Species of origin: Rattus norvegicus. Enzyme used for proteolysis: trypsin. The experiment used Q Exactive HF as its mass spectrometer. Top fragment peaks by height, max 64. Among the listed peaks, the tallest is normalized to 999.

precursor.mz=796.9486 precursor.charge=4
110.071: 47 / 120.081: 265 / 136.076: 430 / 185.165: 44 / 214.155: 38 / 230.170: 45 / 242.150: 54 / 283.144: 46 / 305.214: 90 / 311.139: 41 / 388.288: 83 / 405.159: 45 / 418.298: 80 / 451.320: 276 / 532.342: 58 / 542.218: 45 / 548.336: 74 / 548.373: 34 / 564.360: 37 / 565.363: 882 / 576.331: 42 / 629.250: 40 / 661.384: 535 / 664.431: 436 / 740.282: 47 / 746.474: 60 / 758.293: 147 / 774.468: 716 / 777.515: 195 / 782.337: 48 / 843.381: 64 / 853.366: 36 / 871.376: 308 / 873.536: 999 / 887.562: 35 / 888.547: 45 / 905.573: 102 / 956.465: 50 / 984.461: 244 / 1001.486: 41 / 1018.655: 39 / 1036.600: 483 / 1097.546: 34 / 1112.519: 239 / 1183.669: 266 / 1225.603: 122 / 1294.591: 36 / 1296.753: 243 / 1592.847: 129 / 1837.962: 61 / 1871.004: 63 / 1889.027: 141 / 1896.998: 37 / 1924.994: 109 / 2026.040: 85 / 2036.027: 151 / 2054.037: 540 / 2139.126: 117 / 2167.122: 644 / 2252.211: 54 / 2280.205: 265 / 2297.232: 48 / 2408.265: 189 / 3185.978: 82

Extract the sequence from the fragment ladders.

For precursor m/z 796.9486 and charge 4+: neutral mass 3183.765 Da.

y ions in order from the C-terminus, measured from water plus a proton (19.018):
y1 451.320: +432.302 = K(+304.21)
y2 565.363: +114.043 = N
y3 664.431: +99.068 = V
y4 777.515: +113.084 = L/I
y5 905.573: +128.058 = Q
y6 1018.655: +113.082 = L/I
y 1889.027: +870.372 = a gap of unknown composition
Mass difference, last y ion to MH+: 1295.75 = a gap of unknown composition

Reading the b ions from the N-terminus, with a proton (1.007) as the start:
b1 418.298: +417.291 = L/I with the terminal +304.21
b2 532.342: +114.044 = N
b3 661.384: +129.042 = E
b4 774.468: +113.084 = L/I
b5 873.536: +99.068 = V
b6 1036.600: +163.064 = Y
b7 1183.669: +147.069 = F
b8 1296.753: +113.084 = L/I
b 1837.962: +541.209 = a gap of unknown composition
b 1924.994: +87.032 = S
b 2054.037: +129.043 = E
b 2167.122: +113.085 = L/I
b 2280.205: +113.083 = L/I
b 2408.265: +128.060 = Q

That gives (+304.21)-LNELVYFL<541.209>SELLQLVNK(+304.21); these steps do not settle the rest. Any L could be I.

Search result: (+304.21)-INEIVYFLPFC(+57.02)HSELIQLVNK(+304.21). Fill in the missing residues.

PFC(+57.02)H weighs 541.211, for the gap of 541.209.
The peptide's calculated mass is 3183.765 Da.

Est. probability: 0.99
Annotation:
110.071	H immonium
120.081	F immonium
136.076	Y immonium
214.155	internal IQ-CO
242.150	internal IQ
283.144	internal YF-CO
305.214	intact tag
311.139	internal YF
405.159	internal PFC(+57.02)
418.298	b1
451.320	y1
532.342	b2
542.218	internal PFC(+57.02)H
548.336	y2-NH3
565.363	y2
629.250	internal PFC(+57.02)HS
661.384	b3
664.431	y3
746.474	a4
758.293	internal PFC(+57.02)HSE
774.468	b4
777.515	y4
873.536	b5
888.547	y5-NH3
905.573	y5
1018.655	y6
1036.600	b6
1183.669	b7
1296.753	b8
1837.962	b12
1871.004	y13-H2O
1889.027	y13
1896.998	a13
1924.994	b13
2026.040	a14
2036.027	b14-H2O
2054.037	b14
2139.126	a15
2167.122	b15
2252.211	a16
2280.205	b16
2408.265	b17